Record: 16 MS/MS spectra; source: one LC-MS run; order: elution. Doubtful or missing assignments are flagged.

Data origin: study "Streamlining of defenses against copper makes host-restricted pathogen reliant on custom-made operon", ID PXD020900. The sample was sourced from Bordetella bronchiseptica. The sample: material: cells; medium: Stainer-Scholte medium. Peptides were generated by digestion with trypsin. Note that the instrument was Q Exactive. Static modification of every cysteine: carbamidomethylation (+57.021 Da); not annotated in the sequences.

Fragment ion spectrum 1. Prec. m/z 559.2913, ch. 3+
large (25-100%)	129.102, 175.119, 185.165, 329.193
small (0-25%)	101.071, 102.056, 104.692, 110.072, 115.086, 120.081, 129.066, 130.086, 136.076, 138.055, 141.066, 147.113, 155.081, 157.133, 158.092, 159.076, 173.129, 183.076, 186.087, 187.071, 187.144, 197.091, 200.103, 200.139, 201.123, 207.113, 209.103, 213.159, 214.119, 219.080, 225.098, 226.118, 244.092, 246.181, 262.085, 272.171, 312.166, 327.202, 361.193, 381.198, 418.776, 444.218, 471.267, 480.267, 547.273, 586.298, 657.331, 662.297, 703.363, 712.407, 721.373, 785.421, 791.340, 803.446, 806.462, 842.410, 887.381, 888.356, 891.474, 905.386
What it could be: no reliable match

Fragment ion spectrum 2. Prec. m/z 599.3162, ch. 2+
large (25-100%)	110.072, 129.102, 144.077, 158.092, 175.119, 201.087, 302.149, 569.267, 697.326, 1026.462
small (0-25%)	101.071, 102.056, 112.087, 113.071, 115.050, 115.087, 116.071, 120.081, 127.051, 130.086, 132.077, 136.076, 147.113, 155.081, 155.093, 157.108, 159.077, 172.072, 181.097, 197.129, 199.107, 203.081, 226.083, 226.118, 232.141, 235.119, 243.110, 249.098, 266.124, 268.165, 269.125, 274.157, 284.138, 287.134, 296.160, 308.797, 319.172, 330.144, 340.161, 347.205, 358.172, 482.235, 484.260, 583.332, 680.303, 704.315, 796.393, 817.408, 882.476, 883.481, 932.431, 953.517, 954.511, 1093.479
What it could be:
  NQADALVHATR via the M+2 peak	confident
Protein: Chaperone protein DnaK (dnaK, Q7WGI4)
Explained peaks: immonium Q at 101.071; immonium H at 110.072; immonium R-NH3 at 112.087; y1-H2O at 157.108; y1-NH3 at 158.092; y1 at 175.119; b2-NH3 at 226.083; b2 at 243.110; y3 at 347.205; y4 at 484.260; y5 at 583.332; y8 at 882.476; y8 M+1 at 883.481; y9 at 953.517; y9 M+1 at 954.511

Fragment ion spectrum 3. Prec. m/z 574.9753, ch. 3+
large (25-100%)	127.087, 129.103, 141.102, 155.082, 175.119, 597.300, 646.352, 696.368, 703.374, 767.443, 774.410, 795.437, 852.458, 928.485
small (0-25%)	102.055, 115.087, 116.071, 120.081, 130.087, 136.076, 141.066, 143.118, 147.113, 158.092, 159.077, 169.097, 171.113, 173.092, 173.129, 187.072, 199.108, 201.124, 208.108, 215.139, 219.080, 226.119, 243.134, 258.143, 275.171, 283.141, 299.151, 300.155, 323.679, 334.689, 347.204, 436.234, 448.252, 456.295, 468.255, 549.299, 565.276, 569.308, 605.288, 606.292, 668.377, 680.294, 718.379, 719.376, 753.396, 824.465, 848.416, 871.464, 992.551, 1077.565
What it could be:
  PVRDEVVGPAGPTTATR	confident
Error: -1.1 ppm; Protein: Fumarate hydratase class I (L490_3902, A0ABR4RAP3)
Explained peaks: immonium E at 102.055; GP-CO internal at 127.087; PA-CO internal at 141.102; GP internal at 155.082; y1-NH3 at 158.092; PA internal at 169.097; PT-CO internal at 171.113; TA internal at 173.092; y1 at 175.119; PT internal at 199.108; b4-NH3++ at 226.119; GPAG internal at 283.141; b5++ at 299.151; PTT internal at 300.155; y6++ at 323.679; y3 at 347.204; y9++ at 436.234; y4 at 448.252; b4 at 468.255; y5 at 549.299; a5 at 569.308; b5 at 597.300; y6 at 646.352; a6 at 668.377; b6 at 696.368; y7 at 703.374; a7 at 767.443; y8 at 774.410; b7 at 795.437; a8 at 824.465; b8 at 852.458; y9 at 871.464; y10 at 928.485; b11 at 1077.565

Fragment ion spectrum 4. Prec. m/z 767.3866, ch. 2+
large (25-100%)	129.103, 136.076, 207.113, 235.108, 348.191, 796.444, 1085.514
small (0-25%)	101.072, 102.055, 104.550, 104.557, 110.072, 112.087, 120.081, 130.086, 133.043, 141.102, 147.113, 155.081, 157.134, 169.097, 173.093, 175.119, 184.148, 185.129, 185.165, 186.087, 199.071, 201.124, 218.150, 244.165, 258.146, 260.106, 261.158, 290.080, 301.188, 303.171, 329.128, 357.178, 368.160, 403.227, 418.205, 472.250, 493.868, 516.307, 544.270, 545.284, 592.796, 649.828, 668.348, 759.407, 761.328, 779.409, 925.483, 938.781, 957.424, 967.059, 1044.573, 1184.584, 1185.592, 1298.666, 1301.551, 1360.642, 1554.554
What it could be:
  YALVCEPARPNGGK via the M+2 peak	confident
Protein: Peptidase dimerization domain protein (L490_4424, A0ABR4RMS4)
Explained peaks: immonium E at 102.055; immonium R-NH3 at 112.087; y1-H2O at 129.103; y1-NH3 at 130.086; immonium C(cam) at 133.043; immonium Y at 136.076; PA-CO internal at 141.102; y1 at 147.113; AL-CO internal at 157.134; PA internal at 169.097; AL internal at 185.129; a2 at 207.113; b2 at 235.108; VC internal at 260.106; y3 at 261.158; CE internal at 290.080; b3 at 348.191; y5 at 472.250; y11++ at 592.796; y8-NH3 at 779.409; y8 at 796.444; y9 at 925.483; y10 at 1085.514; y11 at 1184.584; y11 M+1 at 1185.592

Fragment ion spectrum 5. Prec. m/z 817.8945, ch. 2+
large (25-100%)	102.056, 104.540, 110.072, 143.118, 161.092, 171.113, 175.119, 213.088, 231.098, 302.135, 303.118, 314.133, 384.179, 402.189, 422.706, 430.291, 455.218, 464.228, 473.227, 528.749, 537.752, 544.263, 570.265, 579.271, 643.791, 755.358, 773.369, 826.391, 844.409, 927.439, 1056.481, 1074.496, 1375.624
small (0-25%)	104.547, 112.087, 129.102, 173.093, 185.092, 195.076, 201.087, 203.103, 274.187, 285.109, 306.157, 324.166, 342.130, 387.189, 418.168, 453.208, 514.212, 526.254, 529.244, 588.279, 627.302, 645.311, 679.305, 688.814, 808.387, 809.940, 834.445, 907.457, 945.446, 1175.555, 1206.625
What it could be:
  [+27.9949]-HHVAATQATETEAVAA	likely
Explained peaks: immonium E at 102.056; immonium H at 110.072; VA-CO internal at 143.118; y2 at 161.092; VA internal at 171.113; AT internal at 173.093; EA internal at 201.087; TE-CO internal at 203.103; TE-H2O internal at 213.088; TE internal at 231.098; b2-H2O at 285.109; ATE internal at 302.135; b2 at 303.118; b3-H2O at 384.179; b3 at 402.189; b8++ at 422.706; b4-H2O at 455.218; b9-H2O++ at 464.228; b4 at 473.227; b5-H2O at 526.254; b10-H2O++ at 528.749; b10-NH3++ at 529.244; b10++ at 537.752; b5 at 544.263; b11-H2O++ at 579.271; b11++ at 588.279; b6-H2O at 627.302; b12-H2O++ at 643.791; b6 at 645.311; b13-H2O++ at 679.305; b7-H2O at 755.358; b7 at 773.369; b8-H2O at 826.391; b8 at 844.409; b9-H2O at 927.439; b9 at 945.446; b10-H2O at 1056.481; b10 at 1074.496; b13 at 1375.624

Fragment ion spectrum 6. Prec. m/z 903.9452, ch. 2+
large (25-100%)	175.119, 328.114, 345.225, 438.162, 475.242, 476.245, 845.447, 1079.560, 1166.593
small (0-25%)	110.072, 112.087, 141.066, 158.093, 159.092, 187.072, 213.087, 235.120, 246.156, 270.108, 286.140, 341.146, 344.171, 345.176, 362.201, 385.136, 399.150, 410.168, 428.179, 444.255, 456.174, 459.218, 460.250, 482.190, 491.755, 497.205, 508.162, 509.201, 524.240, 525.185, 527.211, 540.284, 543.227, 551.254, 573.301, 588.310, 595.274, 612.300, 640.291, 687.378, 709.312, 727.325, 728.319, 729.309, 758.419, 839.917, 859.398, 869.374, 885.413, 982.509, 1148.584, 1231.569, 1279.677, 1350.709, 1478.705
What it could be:
  AGPDDALSPHSAVQDVAR via the M+1 peak	confident
Protein: Orotate phosphoribosyltransferase (pyrE, Q7WEU9)
Explained peaks: immonium H at 110.072; immonium R-NH3 at 112.087; y1-NH3 at 158.093; y1 at 175.119; DA internal at 187.072; PD internal at 213.087; PH internal at 235.120; y2 at 246.156; GPD internal at 270.108; DVA internal at 286.140; PDD internal at 328.114; b4 at 341.146; y3 at 345.225; GPDD internal at 385.136; PDDA internal at 399.150; a5 at 428.179; b5-H2O at 438.162; b5 at 456.174; y4 at 460.250; y9++ at 491.755; b6-H2O at 509.201; b6 at 527.211; y10++ at 540.284; b12-H2O++ at 551.254; y5 at 588.310; a7 at 612.300; b7 at 640.291; y6 at 687.378; b8-H2O at 709.312; b8 at 727.325; y7 at 758.419; y8 at 845.447; y9 at 982.509; y10 at 1079.560; y11-H2O at 1148.584; y11 at 1166.593; y12 at 1279.677; y13 at 1350.709

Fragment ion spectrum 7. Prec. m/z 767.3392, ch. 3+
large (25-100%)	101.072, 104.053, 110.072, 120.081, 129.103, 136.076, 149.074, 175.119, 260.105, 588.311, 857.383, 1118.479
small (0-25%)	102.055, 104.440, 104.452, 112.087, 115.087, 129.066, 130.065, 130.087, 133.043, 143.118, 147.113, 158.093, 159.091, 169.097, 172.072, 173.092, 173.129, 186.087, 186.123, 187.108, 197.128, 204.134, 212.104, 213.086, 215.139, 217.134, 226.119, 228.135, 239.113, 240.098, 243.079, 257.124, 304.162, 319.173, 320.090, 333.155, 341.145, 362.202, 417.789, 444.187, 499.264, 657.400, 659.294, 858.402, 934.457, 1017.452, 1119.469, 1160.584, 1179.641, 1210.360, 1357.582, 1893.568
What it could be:
  MQQGFFSVQQTCPTCHGTGK via the M+1 peak	probable
Protein: Chaperone protein DnaJ (dnaJ, Q7WGI5)
Explained peaks: immonium Q at 101.072; immonium M at 104.053; immonium H at 110.072; immonium F at 120.081; y1-H2O at 129.103; y1-NH3 at 130.087; immonium C(cam) at 133.043; y1 at 147.113; y4-NH3++ at 173.092; y2-H2O at 186.123; y2-NH3 at 187.108; y2 at 204.134; b2-NH3 at 243.079; b2 at 260.105; QGF internal at 333.155; y4 at 362.202; y5 at 499.264; y6 at 659.294; y8 at 857.383; y10 at 1118.479; y12-NH3 at 1357.582

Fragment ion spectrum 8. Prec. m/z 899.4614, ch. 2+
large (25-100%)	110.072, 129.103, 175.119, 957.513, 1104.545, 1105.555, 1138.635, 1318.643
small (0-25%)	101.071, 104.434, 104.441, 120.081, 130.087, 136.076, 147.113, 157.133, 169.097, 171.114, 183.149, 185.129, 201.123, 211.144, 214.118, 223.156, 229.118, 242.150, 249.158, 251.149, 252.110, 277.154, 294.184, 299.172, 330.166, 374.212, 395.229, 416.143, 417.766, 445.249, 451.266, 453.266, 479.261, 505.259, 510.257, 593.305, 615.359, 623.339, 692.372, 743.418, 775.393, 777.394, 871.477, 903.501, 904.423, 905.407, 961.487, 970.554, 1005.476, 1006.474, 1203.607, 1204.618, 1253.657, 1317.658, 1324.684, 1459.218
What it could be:
  VELHNVVTENGVAQMR via the M+2 peak	confident
Protein: PF04314 family protein (L490_5089, A0ABR4RFT4)
Explained peaks: immonium Q at 101.071; immonium H at 110.072; y1 at 175.119; a2 at 201.123; b2 at 229.118; VAQ internal at 299.172; VTE internal at 330.166; a4 at 451.266; b4 at 479.261; y4 at 505.259; b5 at 593.305; b6 at 692.372; y7 at 775.393; y8 at 904.423; y9 at 1005.476; y9 M+1 at 1006.474; y10 at 1104.545; y10 M+1 at 1105.555; y11 at 1203.607; y11 M+1 at 1204.618; y12 at 1317.658

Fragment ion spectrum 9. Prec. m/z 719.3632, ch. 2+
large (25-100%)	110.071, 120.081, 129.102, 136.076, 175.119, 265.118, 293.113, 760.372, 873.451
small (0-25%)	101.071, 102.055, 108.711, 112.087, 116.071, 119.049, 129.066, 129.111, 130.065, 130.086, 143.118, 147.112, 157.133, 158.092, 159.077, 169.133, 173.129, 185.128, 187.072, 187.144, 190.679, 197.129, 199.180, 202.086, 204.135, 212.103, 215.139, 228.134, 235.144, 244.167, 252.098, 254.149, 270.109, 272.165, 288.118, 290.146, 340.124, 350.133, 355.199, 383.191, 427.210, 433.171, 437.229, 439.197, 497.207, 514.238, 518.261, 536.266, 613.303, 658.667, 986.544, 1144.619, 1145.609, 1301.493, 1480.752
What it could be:
  YEGTLIFVSHDR via the M+1 peak	confident
Protein: ABC transporter, ATP-binding protein YbiT (L490_2851, A0ABR4RD17)
Explained peaks: immonium E at 102.055; immonium H at 110.071; immonium R-NH3 at 112.087; immonium F at 120.081; immonium Y at 136.076; y1-NH3 at 158.092; GT internal at 159.077; y1 at 175.119; EG internal at 187.072; TL-CO internal at 187.144; TL-H2O internal at 197.129; TL internal at 215.139; a2 at 265.118; EGT-H2O internal at 270.109; EGT internal at 288.118; y2 at 290.146; b2 at 293.113; SHD internal at 340.124; b3 at 350.133; y3 at 427.210; b4-H2O at 433.171; y7++ at 437.229; y4-NH3 at 497.207; y4 at 514.238; y5 at 613.303; y6 at 760.372; y7 at 873.451; y8 at 986.544; y10 at 1144.619

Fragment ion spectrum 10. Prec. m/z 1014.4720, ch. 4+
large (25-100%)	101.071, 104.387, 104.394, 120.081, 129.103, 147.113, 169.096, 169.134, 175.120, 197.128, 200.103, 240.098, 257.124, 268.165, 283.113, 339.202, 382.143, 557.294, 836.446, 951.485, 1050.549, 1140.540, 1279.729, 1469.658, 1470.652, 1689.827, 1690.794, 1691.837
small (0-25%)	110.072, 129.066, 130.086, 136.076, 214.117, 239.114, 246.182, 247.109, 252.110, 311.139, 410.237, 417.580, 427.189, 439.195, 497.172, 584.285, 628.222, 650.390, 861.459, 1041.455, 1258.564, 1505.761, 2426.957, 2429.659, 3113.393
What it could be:
  M[+15.9949]YADMQAQQQAQQQQAADNAKPVDDNVVDADFKEVK via the M+1 peak	likely
Explained peaks: immonium Q at 101.071; immonium F at 120.081; y1-H2O at 129.103; y1-NH3 at 130.086; immonium Y at 136.076; y1 at 147.113; y2 at 246.182; b2-CH4SO at 247.109; a2 at 283.113; b3 at 382.143; b4 at 497.172; b5 at 628.222; y5 at 650.390; y7 at 836.446; y8 at 951.485; y9 at 1050.549; y15 at 1689.827

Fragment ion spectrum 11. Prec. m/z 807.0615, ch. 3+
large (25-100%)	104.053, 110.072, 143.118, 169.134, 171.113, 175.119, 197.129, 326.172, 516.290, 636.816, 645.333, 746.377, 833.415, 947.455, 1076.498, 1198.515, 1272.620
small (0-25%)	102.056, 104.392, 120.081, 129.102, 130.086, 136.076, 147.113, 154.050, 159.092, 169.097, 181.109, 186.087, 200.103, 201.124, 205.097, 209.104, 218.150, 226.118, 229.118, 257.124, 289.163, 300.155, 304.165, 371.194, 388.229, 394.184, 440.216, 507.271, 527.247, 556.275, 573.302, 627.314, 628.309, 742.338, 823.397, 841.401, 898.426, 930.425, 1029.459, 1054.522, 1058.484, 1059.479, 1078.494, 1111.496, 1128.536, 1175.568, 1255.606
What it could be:
  AVEAGQADVGM[+15.9949]VPVENSTEGAVNR via the M+3 peak	probable
Protein: Bifunctional chorismate mutase/prephenate dehydratase (pheA, A0ABR4R9I7)
Explained peaks: immonium E at 102.056; immonium M at 104.053; a2 at 143.118; VP-CO internal at 169.134; b2 at 171.113; y1 at 175.119; GQ internal at 186.087; VP internal at 197.129; QA internal at 200.103; VE-CO internal at 201.124; VE internal at 229.118; AGQ internal at 257.124; y2 at 289.163; b3 at 300.155; PVE internal at 326.172; b4 at 371.194; y3 at 388.229; PVEN internal at 440.216; y5 at 516.290; PVENS internal at 527.247; b6 at 556.275; b7 at 627.314; y6-NH3 at 628.309; y12++ at 636.816; y6 at 645.333; b8 at 742.338; y7 at 746.377; b9-H2O at 823.397; y8 at 833.415; b9 at 841.401; b10 at 898.426; y9-NH3 at 930.425; y9 at 947.455; y10-H2O at 1058.484; y10-NH3 at 1059.479; y10 at 1076.498; y11 at 1175.568; y12-NH3 at 1255.606; y12 at 1272.620

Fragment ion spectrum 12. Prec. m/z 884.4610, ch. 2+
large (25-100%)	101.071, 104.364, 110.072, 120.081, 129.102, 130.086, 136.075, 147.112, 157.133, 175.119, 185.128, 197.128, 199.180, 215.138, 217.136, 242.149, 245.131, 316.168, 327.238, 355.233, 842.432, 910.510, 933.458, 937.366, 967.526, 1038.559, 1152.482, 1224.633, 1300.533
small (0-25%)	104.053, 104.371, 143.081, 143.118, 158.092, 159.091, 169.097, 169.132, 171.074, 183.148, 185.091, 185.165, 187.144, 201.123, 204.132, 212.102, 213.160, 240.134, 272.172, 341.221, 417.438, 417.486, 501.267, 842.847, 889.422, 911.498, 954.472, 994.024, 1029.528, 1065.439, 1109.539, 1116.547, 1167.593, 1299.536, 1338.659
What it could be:
  MLALNGEAGPATAVQAPR via the M+1 peak	likely
  MLALN[+0.9840]GEAGPATAVQAPR	unlikely
Protein: DNA polymerase III subunit gamma/tau (dnaX, A0ABR4R857)
Explained peaks, assuming the first: immonium Q at 101.071; immonium M at 104.053; y1-NH3 at 158.092; y1 at 175.119; a2 at 217.136; b2 at 245.131; y2 at 272.172; b3 at 316.168; y9 at 910.510; b10 at 954.472; y10 at 967.526; y11 at 1038.559; b12-NH3 at 1109.539; y12 at 1167.593; y13 at 1224.633; y14 at 1338.659

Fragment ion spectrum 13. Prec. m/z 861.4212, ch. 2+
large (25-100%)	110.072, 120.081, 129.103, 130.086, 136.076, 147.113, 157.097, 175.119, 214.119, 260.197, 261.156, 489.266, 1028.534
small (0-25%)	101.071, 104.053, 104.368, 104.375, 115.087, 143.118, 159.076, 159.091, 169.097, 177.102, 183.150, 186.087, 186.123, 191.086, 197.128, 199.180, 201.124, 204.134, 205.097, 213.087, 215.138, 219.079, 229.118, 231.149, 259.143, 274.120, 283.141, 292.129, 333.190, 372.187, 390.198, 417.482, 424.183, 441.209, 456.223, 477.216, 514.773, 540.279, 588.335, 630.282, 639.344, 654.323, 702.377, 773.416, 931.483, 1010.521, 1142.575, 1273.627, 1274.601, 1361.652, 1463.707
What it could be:
  GVGFSMNPASANVVEGGK via the M+1 peak	confident
Protein: Glutathione hydrolase proenzyme (ggt_3, A0ABR4RF43)
Explained peaks: immonium M at 104.053; immonium F at 120.081; a2 at 129.103; y1-NH3 at 130.086; y1 at 147.113; b2 at 157.097; AS internal at 159.076; PA internal at 169.097; GF-CO internal at 177.102; AN internal at 186.087; a3 at 186.123; SM-CO internal at 191.086; VE-CO internal at 201.124; y2 at 204.134; GF internal at 205.097; b3 at 214.119; SM internal at 219.079; VE internal at 229.118; y3 at 261.156; GFS-H2O internal at 274.120; NPA internal at 283.141; GFS internal at 292.129; y4-H2O at 372.187; y4 at 390.198; PASAN internal at 441.209; y5 at 489.266; y11++ at 514.773; PASANV internal at 540.279; y6 at 588.335; y7 at 702.377; y8 at 773.416; y10 at 931.483; y11-H2O at 1010.521; y11 at 1028.534; y12 at 1142.575; y13 at 1273.627

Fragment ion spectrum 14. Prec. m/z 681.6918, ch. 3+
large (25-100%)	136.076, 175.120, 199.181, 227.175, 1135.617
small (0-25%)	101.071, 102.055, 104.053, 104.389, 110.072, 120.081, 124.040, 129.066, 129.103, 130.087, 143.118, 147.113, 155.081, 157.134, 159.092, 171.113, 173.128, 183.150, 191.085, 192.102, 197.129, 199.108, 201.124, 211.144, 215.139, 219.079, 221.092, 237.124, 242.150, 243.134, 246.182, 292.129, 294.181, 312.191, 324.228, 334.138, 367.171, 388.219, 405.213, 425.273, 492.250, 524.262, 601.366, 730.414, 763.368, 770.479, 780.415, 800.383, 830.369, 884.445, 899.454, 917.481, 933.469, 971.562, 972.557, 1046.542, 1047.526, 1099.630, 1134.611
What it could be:
  TPLIISGQAEDHTELYVR via the M+1 peak	likely
Explained peaks: immonium Q at 101.071; immonium E at 102.055; immonium H at 110.072; immonium Y at 136.076; a2 at 171.113; y1 at 175.120; b2 at 199.108; b3-H2O at 294.181; b3 at 312.191; PLI internal at 324.228; b4 at 425.273; y6 at 780.415; y14-H2O++ at 800.383; y7 at 917.481

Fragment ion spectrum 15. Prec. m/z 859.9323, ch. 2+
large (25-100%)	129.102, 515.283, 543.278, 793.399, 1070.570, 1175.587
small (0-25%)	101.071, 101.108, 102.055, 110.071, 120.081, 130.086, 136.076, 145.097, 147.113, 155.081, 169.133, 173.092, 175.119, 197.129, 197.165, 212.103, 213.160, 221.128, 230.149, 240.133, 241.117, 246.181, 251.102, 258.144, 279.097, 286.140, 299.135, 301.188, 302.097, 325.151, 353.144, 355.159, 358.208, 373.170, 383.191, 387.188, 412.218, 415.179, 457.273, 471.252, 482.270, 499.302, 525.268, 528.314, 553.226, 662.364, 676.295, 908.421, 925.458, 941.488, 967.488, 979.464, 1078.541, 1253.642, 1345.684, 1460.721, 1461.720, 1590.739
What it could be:
  KEDGLPVADMYPNLR via the M+1 peak	confident
Protein: N-acetyl-gamma-glutamyl-phosphate reductase (argC, Q7WFC5)
Explained peaks: a1 at 101.108; immonium E at 102.055; immonium Y at 136.076; PV-CO internal at 169.133; y1 at 175.119; PV internal at 197.129; PN internal at 212.103; a2 at 230.149; b2-H2O at 240.133; b2-NH3 at 241.117; b2 at 258.144; DGL internal at 286.140; EDG internal at 302.097; b3-H2O at 355.159; b3 at 373.170; DGLP internal at 383.191; EDGL internal at 415.179; y4-NH3 at 482.270; y4 at 499.302; a5 at 515.283; b5-H2O at 525.268; b5 at 543.278; y5 at 662.364; y6 at 793.399; y7 at 908.421; b9 at 925.458; y8 at 979.464; y9 at 1078.541; y10 at 1175.587; y12 at 1345.684; y13 at 1460.721; y13 M+1 at 1461.720

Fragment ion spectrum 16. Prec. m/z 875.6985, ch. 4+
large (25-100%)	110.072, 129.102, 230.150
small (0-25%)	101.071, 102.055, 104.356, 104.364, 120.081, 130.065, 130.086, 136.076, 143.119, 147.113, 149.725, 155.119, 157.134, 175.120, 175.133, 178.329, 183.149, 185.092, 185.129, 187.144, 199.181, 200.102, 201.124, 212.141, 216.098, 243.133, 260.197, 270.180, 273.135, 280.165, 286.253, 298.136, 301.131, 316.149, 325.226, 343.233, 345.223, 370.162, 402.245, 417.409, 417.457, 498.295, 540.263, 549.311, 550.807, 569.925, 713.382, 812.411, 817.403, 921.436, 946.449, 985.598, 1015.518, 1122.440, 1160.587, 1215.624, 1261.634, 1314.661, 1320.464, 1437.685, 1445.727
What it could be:
  TKLSDIELDEAVKPSNSHSALTTLEENGQEIK via the M+3 peak	probable
  TKLSDIELDEAVKPSN[+0.9840]SHSALTTLEENGQEIK via the M+2 peak	unlikely
Protein: Peroxidase (BB2478, A0A0H3LMA6)
Explained peaks, assuming the first: immonium Q at 101.071; immonium E at 102.055; immonium H at 110.072; y1-H2O at 129.102; y1-NH3 at 130.086; y1 at 147.113; b2-H2O at 212.141; b2 at 230.150; y2 at 260.197; LSD internal at 316.149; b3-H2O at 325.226; b3 at 343.233; b13-NH3++ at 713.382; y7 at 817.403; y8 at 946.449; b9 at 1015.518; y10 at 1160.587; b11 at 1215.624; y11 at 1261.634; b12 at 1314.661; y13 at 1445.727